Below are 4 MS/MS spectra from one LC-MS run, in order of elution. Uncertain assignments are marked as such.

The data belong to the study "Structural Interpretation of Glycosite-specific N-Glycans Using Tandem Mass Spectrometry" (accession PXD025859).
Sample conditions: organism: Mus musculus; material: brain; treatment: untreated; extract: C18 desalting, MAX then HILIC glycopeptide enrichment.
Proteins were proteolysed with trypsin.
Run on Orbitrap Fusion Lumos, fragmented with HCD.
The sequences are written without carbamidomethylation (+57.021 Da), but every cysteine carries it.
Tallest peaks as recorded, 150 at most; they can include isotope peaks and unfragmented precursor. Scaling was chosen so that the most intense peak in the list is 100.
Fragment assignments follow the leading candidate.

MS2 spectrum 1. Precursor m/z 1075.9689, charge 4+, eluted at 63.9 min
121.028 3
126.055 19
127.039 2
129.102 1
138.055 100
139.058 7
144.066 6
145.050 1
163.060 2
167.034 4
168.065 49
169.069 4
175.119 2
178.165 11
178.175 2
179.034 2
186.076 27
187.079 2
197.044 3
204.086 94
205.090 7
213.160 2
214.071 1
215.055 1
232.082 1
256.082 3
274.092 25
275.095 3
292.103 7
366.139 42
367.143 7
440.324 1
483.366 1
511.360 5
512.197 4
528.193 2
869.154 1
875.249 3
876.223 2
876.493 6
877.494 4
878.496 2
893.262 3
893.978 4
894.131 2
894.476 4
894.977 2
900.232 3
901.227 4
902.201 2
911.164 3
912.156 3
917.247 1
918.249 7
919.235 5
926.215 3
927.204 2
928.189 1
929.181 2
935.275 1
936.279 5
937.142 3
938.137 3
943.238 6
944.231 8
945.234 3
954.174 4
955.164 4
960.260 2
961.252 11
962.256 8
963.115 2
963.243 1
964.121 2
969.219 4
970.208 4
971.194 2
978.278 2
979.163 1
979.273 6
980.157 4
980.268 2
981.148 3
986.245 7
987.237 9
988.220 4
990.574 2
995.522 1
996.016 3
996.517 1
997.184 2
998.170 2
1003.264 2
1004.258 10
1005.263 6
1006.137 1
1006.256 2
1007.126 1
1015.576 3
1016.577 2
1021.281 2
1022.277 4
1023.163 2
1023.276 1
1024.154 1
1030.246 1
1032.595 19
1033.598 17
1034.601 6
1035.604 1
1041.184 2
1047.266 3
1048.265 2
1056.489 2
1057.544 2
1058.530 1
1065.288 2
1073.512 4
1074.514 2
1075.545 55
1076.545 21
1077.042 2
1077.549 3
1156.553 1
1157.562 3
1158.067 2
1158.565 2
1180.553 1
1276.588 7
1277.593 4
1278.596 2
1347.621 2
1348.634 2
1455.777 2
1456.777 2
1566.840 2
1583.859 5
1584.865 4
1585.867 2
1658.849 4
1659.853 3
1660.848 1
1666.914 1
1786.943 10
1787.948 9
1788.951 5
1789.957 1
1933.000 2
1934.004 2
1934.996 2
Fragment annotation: no assignments
Best match: no confident match
Measured neutral mass: 4299.846 Da

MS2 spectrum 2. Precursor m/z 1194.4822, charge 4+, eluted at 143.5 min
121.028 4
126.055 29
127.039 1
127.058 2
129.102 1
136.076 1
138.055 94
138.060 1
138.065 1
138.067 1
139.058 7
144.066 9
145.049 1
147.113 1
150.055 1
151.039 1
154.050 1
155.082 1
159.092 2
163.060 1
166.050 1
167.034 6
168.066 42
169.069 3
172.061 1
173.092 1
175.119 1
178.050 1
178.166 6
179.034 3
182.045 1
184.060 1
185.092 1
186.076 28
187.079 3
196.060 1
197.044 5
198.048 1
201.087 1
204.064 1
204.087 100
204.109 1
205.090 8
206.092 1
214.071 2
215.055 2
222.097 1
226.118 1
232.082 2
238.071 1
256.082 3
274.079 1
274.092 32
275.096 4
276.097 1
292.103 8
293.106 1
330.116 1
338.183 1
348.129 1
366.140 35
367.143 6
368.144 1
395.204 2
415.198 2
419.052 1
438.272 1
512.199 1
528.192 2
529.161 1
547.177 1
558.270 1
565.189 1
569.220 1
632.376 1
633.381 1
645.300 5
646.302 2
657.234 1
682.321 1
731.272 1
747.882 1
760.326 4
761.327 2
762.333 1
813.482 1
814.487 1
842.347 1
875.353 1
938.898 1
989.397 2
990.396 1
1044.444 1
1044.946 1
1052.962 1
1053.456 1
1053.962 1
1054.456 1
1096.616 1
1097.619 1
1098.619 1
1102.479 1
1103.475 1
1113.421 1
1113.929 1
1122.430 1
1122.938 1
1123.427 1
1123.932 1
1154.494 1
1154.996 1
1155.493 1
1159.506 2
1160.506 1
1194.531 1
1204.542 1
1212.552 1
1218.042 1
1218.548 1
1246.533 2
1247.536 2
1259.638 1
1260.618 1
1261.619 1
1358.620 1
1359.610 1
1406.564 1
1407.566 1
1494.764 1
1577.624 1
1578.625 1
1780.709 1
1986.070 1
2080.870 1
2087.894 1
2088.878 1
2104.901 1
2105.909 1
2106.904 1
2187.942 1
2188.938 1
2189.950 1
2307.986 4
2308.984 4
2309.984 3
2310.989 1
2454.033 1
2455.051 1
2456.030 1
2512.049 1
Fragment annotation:
y1	175.119
y3	395.204
y5	645.300
y6	760.326
y7	875.353
y8	989.397
y10	1159.506
y11	1246.533
y12	1406.564
b3	415.198
HexNAc fragment	138.055
HexNAc fragment	144.066
HexNAc-2H2O	168.066
HexNAc-H2O	186.076
HexNAc	204.087
HexHexNAc	366.140
Hex2HexNAc	528.192
Y0	2104.901
Y1	2307.986
W immonium	159.092
HexNAc-2H2O isotope	169.069
HexNAc-H2O isotope	187.079
HexNAc isotope	205.090
HexNAc 2nd isotope	206.092
HexHexNAc isotope	367.143
HexHexNAc 2nd isotope	368.144
y5 isotope	646.302
y6 isotope	761.327
y6 2nd isotope	762.333
y8 isotope	990.396
y10 isotope	1160.506
y11 isotope	1247.536
y12 isotope	1407.566
Y0 isotope	2105.909
Y0 2nd isotope	2106.904
Y1 isotope	2308.984
Y1 2nd isotope	2309.984
Y1 3rd isotope	2310.989
Best match: LDWLGNCSGLNDDSYGYR plus an N-glycan near 2670 Da; its composition is open (prob. 90%)
Measured neutral mass: 4773.900 Da

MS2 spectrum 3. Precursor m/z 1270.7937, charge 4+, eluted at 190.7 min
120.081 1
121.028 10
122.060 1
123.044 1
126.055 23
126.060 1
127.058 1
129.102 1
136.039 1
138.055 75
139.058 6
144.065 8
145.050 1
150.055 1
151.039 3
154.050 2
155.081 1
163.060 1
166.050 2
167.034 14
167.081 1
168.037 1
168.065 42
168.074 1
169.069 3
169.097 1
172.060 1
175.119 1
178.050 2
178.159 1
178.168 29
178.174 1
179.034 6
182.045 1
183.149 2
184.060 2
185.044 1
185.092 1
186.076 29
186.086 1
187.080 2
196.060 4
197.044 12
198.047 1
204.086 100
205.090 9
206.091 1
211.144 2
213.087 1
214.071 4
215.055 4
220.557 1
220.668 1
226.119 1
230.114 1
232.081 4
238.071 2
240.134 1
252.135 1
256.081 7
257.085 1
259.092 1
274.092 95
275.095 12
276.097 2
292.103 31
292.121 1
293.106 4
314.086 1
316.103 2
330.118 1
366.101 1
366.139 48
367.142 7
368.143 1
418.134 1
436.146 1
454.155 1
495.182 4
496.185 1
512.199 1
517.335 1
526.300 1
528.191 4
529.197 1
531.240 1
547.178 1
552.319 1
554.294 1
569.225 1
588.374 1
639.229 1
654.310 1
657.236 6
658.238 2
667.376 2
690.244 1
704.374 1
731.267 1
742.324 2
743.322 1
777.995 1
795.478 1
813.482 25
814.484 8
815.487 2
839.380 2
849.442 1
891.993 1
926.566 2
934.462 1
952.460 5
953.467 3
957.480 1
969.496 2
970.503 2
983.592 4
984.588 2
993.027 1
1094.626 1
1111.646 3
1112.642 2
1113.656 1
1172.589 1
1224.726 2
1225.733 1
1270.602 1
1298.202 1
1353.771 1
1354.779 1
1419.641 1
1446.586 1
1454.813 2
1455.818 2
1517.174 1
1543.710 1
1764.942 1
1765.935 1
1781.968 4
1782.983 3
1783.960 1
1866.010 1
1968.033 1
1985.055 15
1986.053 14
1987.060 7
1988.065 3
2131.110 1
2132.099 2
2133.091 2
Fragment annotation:
y5	517.335
y9	813.482
y10	926.566
y11	983.592
y12	1111.646
y13	1224.726
y14	1353.771
y15	1454.813
b9	969.496
y1-18	129.102
y12-17	1094.626
b8-17	839.380
b9-17	952.460
HexNAc fragment	138.055
HexNAc fragment	144.065
HexNAc-2H2O	168.065
HexNAc-H2O	186.076
HexNAc	204.086
NeuAc-H2O	274.092
NeuAc	292.103
HexHexNAc	366.139
Hex2HexNAc	528.191
HexHexNAcNeuAc	657.236
Y0	1781.968
Y1	1985.055
Y1+Fuc	2131.110
internal-PG	155.081
internal-IP-28	183.149
internal-QG	186.086
internal-IP	211.144
internal-PGA	226.119
internal-AAS	230.114
HexNAc fragment isotope	139.058
HexNAc-2H2O isotope	169.069
HexNAc-H2O isotope	187.080
HexNAc isotope	205.090
HexNAc 2nd isotope	206.091
NeuAc-H2O isotope	275.095
NeuAc-H2O 2nd isotope	276.097
NeuAc isotope	293.106
HexHexNAc isotope	367.142
HexHexNAc 2nd isotope	368.143
Hex2HexNAc isotope	529.197
HexHexNAcNeuAc isotope	658.238
y9 isotope	814.484
y9 2nd isotope	815.487
b9-17 isotope	953.467
b9 isotope	970.503
y11 isotope	984.588
y12 isotope	1112.642
y13 isotope	1225.733
y14 isotope	1354.779
y15 isotope	1455.818
Y0 isotope	1782.983
Y1 isotope	1986.053
Y1 2nd isotope	1987.060
Y1 3rd isotope	1988.065
Y1+Fuc isotope	2132.099
Y1+Fuc 2nd isotope	2133.091
Best match: NN[+3298.1534]VTEIQGIPGAASGLIK (prob. 90%)
PTMs: an N-glycan of composition HexNAc5Hex6Fuc1NeuAc4 on N2
Molecular formula: C203H335N31O117
Error: +4.7 ppm
Bonds covered: 8 of 17
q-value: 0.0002
Measured neutral mass: 5079.146 Da
Order not shown by the fragments: N1-V3, P10-A13, S14-K18

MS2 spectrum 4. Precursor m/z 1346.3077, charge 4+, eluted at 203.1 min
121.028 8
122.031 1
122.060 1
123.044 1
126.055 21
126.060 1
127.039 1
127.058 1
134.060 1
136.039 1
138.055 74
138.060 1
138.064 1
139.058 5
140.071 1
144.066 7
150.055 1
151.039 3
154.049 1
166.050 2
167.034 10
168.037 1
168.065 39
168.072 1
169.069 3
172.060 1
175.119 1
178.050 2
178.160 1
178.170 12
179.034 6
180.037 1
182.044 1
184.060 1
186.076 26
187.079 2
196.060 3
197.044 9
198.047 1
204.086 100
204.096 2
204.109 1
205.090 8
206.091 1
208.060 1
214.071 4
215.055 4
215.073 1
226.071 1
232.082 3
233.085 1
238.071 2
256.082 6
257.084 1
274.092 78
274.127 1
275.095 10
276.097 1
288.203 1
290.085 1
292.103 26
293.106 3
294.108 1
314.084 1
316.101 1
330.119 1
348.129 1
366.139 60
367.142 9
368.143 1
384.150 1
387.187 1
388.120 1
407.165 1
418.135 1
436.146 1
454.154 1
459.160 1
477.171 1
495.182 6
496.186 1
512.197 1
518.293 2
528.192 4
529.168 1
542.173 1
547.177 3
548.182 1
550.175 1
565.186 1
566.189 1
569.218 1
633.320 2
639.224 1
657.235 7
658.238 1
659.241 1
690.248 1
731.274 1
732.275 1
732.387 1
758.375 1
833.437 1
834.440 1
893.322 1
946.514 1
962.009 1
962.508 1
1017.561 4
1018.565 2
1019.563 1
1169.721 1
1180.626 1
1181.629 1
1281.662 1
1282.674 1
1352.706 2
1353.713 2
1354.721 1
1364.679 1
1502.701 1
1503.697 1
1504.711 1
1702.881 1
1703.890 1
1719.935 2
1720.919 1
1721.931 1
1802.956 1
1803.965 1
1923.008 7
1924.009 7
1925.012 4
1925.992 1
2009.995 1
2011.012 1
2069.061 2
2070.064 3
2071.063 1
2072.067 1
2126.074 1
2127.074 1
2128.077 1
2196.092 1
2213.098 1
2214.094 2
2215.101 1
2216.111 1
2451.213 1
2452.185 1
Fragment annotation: no assignments
Best match: not identified
Measured neutral mass: 5381.202 Da